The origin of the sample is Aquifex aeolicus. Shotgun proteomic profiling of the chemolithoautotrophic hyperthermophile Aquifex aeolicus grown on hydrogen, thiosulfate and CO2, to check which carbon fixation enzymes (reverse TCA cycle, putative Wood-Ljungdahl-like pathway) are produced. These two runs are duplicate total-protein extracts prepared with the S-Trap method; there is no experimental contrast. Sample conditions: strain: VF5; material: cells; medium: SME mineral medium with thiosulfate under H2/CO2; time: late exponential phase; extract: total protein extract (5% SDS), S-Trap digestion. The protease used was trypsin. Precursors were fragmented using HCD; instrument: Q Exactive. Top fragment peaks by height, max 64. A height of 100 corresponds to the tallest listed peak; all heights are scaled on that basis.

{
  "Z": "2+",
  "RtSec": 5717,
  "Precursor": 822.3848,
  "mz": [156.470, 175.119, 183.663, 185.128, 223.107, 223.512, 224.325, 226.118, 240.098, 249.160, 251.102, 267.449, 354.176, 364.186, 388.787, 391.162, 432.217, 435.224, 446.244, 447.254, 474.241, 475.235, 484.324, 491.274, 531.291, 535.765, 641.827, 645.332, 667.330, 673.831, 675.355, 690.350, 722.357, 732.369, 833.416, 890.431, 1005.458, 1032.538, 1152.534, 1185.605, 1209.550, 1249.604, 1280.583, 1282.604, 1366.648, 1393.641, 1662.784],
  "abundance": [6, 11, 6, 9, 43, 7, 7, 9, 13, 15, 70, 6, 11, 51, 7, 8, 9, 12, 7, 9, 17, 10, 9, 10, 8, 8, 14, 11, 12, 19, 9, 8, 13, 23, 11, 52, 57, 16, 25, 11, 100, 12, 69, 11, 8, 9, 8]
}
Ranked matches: {"SYIAGFDGTSNVEAGR": "99%"}
Elemental formula: C70H106N20O26; Theoretical neutral mass: 1642.7587 Da; Precursor error: -2.2 ppm; Intensity explained: 65%; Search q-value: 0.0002; Species: Aquifex aeolicus; Measured neutral mass: 1642.755 Da; Termini: one end was not made by the enzyme; Order taken from the database: S1-Y2, E13-G15
Peak assignments: 175.119: y1, 432.217: y4, 531.291: y5, 645.332: y6, 732.369: y7, 833.416: y8, 890.431: y9, 1005.458: y10, 1152.534: y11, 1209.550: y12, 1280.583: y13, 251.102: b2, 364.186: b3, 435.224: b4, 223.107: a2, 185.128: IA internal, 391.162: AGFD internal